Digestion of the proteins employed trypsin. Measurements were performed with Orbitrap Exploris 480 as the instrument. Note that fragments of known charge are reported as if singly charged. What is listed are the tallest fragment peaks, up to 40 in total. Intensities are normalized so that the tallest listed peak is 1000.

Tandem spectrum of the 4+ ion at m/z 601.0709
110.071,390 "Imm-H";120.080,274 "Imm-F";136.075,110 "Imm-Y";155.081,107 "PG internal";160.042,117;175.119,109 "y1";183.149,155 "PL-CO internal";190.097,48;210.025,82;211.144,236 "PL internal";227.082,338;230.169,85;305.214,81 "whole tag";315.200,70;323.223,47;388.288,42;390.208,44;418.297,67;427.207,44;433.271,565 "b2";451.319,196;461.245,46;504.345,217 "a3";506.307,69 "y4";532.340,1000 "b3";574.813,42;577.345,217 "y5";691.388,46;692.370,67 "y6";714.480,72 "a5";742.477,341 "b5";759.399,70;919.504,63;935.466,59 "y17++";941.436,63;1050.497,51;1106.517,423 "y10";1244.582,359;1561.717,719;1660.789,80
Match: [+304.2071]-AGVPLVPGYHGDNQDAAFLR - 0.90
Modified residues: a TMTpro tag on the N-terminus; Chemical formula: C102[13C]7H166N28[15N]2O31; Calculated monoisotopic mass: 2400.2511 Da; Mass error: +1.4 ppm; Intensity explained: 62%; Bond coverage: 8 of 19; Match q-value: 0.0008; Neutral mass: 2400.254 Da; Order not shown by the fragments: A1-G2, P4-L5, V6-H10, G11-Q14, A17-L19